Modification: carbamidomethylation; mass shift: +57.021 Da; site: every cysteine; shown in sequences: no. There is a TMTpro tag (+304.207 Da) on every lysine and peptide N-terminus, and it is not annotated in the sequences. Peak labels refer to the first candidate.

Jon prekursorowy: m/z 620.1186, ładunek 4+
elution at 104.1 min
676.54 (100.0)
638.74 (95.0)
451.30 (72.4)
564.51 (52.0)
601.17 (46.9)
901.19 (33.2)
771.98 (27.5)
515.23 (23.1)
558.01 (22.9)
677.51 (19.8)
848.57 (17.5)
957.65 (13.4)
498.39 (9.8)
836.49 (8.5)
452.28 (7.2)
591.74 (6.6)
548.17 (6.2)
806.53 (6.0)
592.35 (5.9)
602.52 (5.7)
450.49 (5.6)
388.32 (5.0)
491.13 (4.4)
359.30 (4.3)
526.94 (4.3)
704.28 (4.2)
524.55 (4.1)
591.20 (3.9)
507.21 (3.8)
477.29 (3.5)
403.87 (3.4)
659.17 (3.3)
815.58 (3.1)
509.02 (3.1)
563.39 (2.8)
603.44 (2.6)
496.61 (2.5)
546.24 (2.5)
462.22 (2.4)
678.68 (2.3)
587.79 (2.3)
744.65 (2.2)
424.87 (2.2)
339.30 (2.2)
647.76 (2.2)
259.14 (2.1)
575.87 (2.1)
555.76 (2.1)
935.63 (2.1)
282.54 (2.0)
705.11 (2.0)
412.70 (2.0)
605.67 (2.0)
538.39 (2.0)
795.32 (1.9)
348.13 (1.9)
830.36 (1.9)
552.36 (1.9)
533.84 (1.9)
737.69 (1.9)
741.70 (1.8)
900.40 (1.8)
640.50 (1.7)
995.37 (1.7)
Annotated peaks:
451.30 → y1 +K
564.51 → y2 +L
677.51 → y3 +L
339.30 → y3²⁺
806.53 → y4 +E
935.63 → y5 +E
815.58 → y8²⁺ +FDK
848.57 → b5
498.39 → b6²⁺ +F
771.98 → b8²⁺ +DK
836.49 → b9²⁺ +E
901.19 → b10²⁺ +E
957.65 → b11²⁺ +L
592.35 → a3
452.28 → y1 isotope
678.68 → y3 isotope
Leading candidate: TTLPMFDKEELLK - 99%
Mods: only the fixed ones; Elemental formula: C95[13C]21H192N18[15N]6O31S; Calculated monoisotopic mass: 2476.4433 Da; Matched intensity: 40%; Bonds covered: 7 of 12; Protein's organism: Mus musculus; Order not shown by the fragments: T1-M5, D7-K8

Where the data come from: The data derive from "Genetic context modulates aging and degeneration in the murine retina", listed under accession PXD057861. In terms of species, the sample is from Mus musculus. Proteomics part of a multi-omics study of retinal aging across nine genetically diverse mouse strains (C57BL/6J, 129S1/SvImJ, NZO/HlLtJ, WSB/EiJ, CAST/EiJ, PWK/PhJ, NOD/ShiLtJ, A/J, BALB/cJ) at 4, 12 and 18+ months in both sexes. Retinal samples were randomized into TMTpro 16-plex multiplexes with a pooled carrier channel, so each run mixes strains and ages. Conditions of this sample: material: retina; mixed conditions: nine mouse strains at 4, 12 and 18 months, both sexes, plus pooled carrier channel. The peptides come from proteins digested with trypsin. The measurements used Orbitrap Eclipse as the mass spectrometer and CID for fragmentation. Fragment m/z values are accurate only to about 0.5.